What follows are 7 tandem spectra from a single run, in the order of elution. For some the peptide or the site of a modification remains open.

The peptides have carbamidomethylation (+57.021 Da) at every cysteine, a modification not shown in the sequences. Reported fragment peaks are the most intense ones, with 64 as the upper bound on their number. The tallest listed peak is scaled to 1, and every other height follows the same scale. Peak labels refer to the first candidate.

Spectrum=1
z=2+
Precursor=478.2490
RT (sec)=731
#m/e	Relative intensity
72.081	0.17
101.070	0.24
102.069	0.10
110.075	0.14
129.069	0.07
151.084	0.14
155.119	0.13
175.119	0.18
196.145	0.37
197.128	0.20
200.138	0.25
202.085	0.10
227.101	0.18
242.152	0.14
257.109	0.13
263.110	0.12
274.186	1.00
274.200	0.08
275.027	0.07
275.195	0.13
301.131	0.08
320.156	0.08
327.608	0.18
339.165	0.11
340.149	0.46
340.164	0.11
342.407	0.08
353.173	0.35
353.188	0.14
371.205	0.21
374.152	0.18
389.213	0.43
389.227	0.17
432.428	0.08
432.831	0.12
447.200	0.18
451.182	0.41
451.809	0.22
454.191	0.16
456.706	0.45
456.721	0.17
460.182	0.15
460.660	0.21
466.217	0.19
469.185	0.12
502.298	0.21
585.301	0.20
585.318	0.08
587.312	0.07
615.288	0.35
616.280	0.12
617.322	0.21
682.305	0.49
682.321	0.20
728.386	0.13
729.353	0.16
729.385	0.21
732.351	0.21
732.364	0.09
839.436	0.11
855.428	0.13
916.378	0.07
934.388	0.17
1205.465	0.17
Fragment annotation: 175.119 [y1 +R], 274.186 [y2 +V], 389.213 [y3 +D], 502.298 [y4 +I], 617.322 [y5 +D], 242.152 [b2 +QI], 339.165 [b3 +D(-h2o)], 454.191 [b4 +D], 682.305 [b6 +ID], 371.205 [y3-18], 101.070 [a1], 72.081 [imm. V]
Best match: QID(-h2o)DIDVR (uncertain)

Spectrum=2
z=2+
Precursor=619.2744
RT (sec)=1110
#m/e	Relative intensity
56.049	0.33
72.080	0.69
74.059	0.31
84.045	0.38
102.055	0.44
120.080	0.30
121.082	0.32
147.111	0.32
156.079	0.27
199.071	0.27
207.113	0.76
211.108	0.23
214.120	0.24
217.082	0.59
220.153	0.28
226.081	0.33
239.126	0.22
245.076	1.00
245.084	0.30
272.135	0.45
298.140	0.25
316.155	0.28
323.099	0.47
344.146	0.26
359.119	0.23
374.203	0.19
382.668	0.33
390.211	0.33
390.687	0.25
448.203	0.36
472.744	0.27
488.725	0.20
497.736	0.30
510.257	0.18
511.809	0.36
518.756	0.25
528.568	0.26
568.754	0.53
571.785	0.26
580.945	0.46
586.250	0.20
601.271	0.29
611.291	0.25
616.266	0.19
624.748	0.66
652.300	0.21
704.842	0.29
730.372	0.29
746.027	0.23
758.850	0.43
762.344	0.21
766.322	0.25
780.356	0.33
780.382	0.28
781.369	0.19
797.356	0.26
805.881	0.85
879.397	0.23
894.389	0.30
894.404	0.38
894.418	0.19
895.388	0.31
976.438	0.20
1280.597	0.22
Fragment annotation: 390.211 [y3 +TNR], 652.300 [y5 +DF], 780.356 [y6 +Q], 390.687 [y6^2+], 894.404 [y7 +N], 245.076 [b2 +DE], 344.146 [b3 +V], 586.250 [b5 +NQ], 272.135 [y2-17], 762.344 [y6-18], 976.438 [y8-17], 488.725 [y8-17^2+], 217.082 [a2], 316.155 [a3], 72.080 [imm. V], 74.059 [imm. T], 84.045 [imm. E-18], 102.055 [imm. E], 120.080 [imm. F]
Best match: DEVNQDFTNR (secure)

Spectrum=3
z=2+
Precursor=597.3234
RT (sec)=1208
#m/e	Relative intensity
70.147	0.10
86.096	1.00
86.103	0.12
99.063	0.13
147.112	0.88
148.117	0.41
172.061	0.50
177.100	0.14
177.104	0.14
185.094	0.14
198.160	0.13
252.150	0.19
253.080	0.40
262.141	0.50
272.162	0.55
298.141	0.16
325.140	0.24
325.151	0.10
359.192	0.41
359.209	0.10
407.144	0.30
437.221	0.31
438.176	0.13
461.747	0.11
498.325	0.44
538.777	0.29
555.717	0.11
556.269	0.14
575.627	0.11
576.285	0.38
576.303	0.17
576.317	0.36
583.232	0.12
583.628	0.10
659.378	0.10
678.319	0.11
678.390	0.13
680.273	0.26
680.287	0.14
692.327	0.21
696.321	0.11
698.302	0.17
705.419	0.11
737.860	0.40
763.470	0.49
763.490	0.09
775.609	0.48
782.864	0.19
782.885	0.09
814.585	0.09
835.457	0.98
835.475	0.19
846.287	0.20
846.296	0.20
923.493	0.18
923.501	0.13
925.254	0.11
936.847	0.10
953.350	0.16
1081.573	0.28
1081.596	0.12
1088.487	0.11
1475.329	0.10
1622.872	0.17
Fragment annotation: 147.112 [y1 +K], 262.141 [y2 +D], 359.192 [y3 +P], 583.232 [y5 +SD(na)], 696.321 [y6 +L], 461.747 [y8^2+ +LL], 272.162 [b3 +TGL], 498.325 [b5 +LL], 835.457 [b8 +LSD(na)], 678.319 [y6-18], 86.096 [imm. L/I]
Best match: TGLLLLSDPDK plus a sodium ion in place of a proton (+21.982 Da), site not determined (probable)

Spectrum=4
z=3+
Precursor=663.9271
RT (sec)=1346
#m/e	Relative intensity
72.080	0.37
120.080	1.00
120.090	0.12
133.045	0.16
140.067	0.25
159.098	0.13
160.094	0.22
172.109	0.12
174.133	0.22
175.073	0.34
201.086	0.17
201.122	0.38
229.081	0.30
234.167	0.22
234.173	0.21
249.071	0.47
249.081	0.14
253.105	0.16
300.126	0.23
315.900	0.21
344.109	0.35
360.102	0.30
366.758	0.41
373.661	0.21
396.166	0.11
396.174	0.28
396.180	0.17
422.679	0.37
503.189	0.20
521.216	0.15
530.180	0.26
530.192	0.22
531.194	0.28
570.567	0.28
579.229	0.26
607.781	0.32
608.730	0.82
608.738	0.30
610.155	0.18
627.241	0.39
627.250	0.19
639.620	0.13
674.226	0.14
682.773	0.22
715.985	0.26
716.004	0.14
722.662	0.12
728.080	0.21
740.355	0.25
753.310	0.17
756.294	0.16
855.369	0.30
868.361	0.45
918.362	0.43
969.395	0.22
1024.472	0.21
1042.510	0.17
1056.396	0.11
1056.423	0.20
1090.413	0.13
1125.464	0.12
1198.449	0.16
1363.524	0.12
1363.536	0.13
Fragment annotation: 969.395 [y7], 1056.423 [y8 +S], 608.730 [y9^2+ +C], 1363.524 [y10 +F], 229.081 [b2 +(+26)-DS], 344.109 [b3 +D], 530.192 [b4 +W], 627.241 [b5 +P], 1198.449 [y9-18], 756.294 [b6-18], 201.086 [a2], 360.102 [int. DED], 120.080 [imm. F]
Best match: (+26)-DSDWPFCSDEDWNYK (probable)

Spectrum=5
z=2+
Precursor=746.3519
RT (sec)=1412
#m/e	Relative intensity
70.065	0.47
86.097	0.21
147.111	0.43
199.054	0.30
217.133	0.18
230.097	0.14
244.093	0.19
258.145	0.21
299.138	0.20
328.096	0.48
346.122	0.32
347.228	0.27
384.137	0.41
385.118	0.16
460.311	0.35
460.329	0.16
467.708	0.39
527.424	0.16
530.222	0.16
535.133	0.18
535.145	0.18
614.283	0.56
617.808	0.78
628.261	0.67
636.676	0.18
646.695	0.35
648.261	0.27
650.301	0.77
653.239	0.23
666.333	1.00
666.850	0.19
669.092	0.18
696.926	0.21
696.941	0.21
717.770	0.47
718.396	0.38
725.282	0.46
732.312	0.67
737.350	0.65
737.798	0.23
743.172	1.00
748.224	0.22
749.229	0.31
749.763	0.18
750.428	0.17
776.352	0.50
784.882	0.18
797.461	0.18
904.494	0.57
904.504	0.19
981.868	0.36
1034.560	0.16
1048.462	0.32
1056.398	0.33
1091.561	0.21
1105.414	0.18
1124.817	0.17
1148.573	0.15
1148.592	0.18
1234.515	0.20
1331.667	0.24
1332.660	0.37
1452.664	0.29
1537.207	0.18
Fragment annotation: 147.111 [y1 +K], 347.228 [y3 +SL], 460.311 [y4 +L], 718.396 [y6 +EE], 904.494 [y8 +VS], 617.808 [y12^2+], 1331.667 [y13 +P], 666.333 [y13^2+], 384.137 [b4-18], 230.097 [a2], 737.350 [parent-18^2+], 244.093 [int. GGE], 346.122 [int. SEE], 70.065 [imm. P], 86.097 [imm. L/I], 1332.660 [y13 isotope]
Best match: CPSGGEVSEELSLK (secure)

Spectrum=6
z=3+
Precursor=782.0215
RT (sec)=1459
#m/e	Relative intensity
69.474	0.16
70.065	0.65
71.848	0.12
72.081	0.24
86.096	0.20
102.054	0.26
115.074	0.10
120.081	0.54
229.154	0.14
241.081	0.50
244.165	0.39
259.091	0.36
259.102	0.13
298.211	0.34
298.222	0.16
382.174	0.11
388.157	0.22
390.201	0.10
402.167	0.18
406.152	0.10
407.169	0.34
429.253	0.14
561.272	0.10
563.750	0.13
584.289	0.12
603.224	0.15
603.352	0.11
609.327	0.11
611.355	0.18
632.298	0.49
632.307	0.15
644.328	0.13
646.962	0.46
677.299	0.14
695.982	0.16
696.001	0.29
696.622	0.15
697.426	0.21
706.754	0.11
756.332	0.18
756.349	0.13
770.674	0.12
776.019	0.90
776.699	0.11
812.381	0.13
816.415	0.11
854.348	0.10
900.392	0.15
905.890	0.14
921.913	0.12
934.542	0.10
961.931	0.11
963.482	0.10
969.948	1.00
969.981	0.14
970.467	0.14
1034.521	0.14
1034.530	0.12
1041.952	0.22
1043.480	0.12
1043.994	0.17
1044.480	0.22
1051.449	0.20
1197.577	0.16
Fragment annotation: nothing assigned
Best match: unknown

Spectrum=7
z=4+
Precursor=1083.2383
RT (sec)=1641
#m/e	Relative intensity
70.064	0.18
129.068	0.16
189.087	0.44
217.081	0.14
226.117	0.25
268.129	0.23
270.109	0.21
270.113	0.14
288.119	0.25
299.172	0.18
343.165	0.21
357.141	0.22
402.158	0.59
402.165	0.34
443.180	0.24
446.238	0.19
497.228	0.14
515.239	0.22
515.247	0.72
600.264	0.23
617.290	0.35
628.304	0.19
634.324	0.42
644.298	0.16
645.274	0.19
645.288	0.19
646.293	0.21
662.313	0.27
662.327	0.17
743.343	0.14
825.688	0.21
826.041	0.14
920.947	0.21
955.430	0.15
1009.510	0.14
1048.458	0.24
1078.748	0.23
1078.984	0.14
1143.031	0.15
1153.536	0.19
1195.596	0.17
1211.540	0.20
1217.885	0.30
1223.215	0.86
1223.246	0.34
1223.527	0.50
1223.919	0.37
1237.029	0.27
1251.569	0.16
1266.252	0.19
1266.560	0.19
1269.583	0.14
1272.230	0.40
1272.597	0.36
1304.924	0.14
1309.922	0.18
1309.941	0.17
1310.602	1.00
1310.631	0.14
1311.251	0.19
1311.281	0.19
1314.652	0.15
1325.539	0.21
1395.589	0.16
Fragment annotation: 1237.029 [y22^2+], 1395.589 [y24^2+ +MW], 1223.527 [y32^3+], 1272.597 [y33^3+ +F], 217.081 [b2 +DT], 288.119 [b3 +A], 402.165 [b4 +N], 515.247 [b5 +L], 662.313 [b6 +F], 270.109 [b3-18], 497.228 [b5-18], 644.298 [b6-18], 645.288 [b6-17], 920.947 [b16-17^2+], 189.087 [a2], 1078.748 [parent-18^4+], 1078.984 [parent-17^4+], 299.172 [int. ANL], 443.180 [int. PDTE], 446.238 [int. ANLF], 70.064 [imm. P]
Best match: DTANLFPQ(deam)TSLTLHMWPDTEGTFNVECLTTDHYTGGMK (outside chance) or DTANLFPQTSLTLHMWPDTEGTFNVECLTTDHYTGGMK as its M+1 isotope (outside chance)
The extra dalton could be deamidation or an isotope peak.

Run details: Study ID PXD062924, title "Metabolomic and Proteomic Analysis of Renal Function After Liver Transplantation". Biological source: Homo sapiens. Serum from liver transplant recipients with normal or impaired kidney function after transplantation, plus one patient whose kidney function recovered, was profiled by untargeted metabolomics and proteomics at 2 and 5 weeks post-transplant. The runs deposited here are repeated iterative MS/MS acquisitions of a pooled, albumin and immunoglobulin depleted serum digest used for peptide identification. Sample conditions: run type: pooled QC; method: iterative MS/MS, 8 µl injection, HSA/immunoglobulin depleted. The digest was prepared with trypsin. Fragmentation type: CID.